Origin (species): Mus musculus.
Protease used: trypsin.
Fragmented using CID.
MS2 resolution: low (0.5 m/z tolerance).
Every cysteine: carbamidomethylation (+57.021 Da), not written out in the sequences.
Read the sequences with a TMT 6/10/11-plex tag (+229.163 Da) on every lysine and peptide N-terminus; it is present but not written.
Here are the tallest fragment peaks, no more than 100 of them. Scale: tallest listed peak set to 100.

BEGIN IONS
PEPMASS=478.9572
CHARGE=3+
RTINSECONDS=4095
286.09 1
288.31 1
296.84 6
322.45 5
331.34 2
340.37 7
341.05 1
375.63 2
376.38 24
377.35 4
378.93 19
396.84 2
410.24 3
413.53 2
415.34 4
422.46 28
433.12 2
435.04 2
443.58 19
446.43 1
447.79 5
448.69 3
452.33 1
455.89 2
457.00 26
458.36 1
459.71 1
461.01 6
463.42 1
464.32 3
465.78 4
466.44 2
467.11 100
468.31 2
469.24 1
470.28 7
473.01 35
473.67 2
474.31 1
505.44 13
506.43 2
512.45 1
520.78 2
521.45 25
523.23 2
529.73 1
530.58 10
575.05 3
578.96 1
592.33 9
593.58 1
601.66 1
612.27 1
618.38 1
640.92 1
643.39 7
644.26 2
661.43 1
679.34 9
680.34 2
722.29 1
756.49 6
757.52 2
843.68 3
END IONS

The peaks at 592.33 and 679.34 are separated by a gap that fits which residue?
Difference 87.01, in line with serine (S) (residue mass 87.03).

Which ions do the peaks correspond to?
473.01 -> prec-H2O 3+ | 422.46 -> b6 2+ | 457.00 -> b7-H2O 2+ | 521.45 -> b8-H2O 2+ | 376.38 -> y1 | 378.93 -> b5 2+ | 505.44 -> y2 | 530.58 -> b8 2+ | 592.33 -> y3 | 679.34 -> y4 | 340.37 -> y4 2+ | 643.39 -> b4 | 756.49 -> b5 | 296.84 -> y3 2+ | 322.45 -> b4 2+ | 377.35 -> y1 13C | 465.78 -> b7 2+ | 680.34 -> y4 13C | 644.26 -> b4 13C | 757.52 -> b5 13C | 506.43 -> y2 13C

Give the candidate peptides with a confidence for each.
{"TLQALSSEK": "99%"}

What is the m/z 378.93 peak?
For m/z 378.93, the assignment is b5 2+: the first 5 residues (TLQAL), charge 2+.

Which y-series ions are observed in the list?
y1, y2, y3 and y4.

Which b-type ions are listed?
b4, b5, b6, b7 and b8.

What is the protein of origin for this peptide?
Serine/threonine-protein kinase DCLK2 (Dclk2, Q6PGN3), residues 61 to 69.